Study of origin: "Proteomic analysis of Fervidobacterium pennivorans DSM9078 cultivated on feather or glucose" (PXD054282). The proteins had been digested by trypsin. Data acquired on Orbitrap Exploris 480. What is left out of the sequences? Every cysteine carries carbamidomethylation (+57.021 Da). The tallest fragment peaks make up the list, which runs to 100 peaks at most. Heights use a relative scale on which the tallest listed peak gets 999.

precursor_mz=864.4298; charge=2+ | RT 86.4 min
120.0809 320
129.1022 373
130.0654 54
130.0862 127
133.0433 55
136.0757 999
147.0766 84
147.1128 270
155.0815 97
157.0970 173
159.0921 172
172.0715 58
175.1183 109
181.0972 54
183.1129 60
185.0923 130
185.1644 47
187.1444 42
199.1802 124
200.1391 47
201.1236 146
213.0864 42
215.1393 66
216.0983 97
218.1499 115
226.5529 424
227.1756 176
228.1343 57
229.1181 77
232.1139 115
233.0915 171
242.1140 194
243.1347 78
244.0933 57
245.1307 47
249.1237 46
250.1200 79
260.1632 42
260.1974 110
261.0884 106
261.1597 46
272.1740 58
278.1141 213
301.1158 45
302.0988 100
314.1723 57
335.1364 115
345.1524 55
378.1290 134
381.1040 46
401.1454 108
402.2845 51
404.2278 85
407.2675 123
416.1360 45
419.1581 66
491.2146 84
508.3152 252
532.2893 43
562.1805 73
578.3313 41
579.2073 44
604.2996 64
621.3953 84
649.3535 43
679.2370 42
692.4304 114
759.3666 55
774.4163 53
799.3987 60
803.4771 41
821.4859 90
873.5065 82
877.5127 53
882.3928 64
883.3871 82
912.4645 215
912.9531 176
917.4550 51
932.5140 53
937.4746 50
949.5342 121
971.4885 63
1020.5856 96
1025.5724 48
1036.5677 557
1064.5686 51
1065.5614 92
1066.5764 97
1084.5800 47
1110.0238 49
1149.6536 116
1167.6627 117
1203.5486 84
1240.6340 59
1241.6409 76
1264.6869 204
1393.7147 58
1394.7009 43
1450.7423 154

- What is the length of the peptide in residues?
  Residue count: 15.

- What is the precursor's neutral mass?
  Mass (neutral) 1726.845 Da, computed as (m/z − 1.00728) × 2.

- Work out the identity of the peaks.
  147.11: y1 +K
260.20: y2 +L
407.27: y3 +F
508.32: y4 +T
621.40: y5 +I
692.43: y6 +A
821.49: y7 +E
949.53: y8 +Q
1036.57: y9 +S
1149.65: y10 +I
1264.69: y11 +D
1393.71: y12 +E
1450.74: y13 +G
278.11: b2 +YN
335.14: b3 +G
579.21: b5 +ED
129.10: y1-18
130.09: y1-17
803.48: y7-18
932.51: y8-17
261.09: b2-17
562.18: b5-17
250.12: a2
301.12: int(NGE)
302.10: int(GED)
314.17: int(EAI)
120.08: imm(F)
136.08: imm(Y)

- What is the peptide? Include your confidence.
  YNGEDISQEAITFLK [99%]

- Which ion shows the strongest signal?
  That's imm(Y) at m/z 136.0757, in other words the immonium ion of tyrosine.

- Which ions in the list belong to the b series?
  b2, b3 and b5.

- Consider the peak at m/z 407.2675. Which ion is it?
  Identity of m/z 407.2675: y3 - the last 3 residues (FLK), charge 1+.